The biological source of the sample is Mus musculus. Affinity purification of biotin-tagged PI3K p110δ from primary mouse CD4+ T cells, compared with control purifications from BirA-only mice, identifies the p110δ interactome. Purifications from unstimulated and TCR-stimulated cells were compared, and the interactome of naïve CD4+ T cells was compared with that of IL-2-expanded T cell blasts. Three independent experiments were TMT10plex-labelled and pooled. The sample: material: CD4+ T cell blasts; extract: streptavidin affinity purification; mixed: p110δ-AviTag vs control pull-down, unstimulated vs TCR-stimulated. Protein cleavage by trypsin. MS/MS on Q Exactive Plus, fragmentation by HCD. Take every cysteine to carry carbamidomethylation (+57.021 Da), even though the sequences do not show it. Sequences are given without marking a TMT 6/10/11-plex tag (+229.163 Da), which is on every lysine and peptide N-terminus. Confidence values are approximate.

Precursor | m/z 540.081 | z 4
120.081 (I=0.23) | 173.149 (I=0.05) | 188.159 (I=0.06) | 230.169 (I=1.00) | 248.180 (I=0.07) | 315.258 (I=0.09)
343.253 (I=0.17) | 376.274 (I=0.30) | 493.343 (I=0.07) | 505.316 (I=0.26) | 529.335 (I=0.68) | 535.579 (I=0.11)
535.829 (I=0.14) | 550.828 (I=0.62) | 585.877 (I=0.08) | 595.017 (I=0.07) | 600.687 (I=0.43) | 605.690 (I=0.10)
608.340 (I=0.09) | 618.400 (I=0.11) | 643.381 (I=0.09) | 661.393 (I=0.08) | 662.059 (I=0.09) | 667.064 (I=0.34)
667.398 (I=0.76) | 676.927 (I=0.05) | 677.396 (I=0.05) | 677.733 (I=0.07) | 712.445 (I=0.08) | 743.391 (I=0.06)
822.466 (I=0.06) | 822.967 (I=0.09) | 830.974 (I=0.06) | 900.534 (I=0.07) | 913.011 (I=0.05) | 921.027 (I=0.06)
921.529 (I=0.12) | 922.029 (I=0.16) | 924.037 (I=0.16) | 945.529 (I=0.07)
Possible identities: unassigned
Measured neutral mass: 2156.295 Da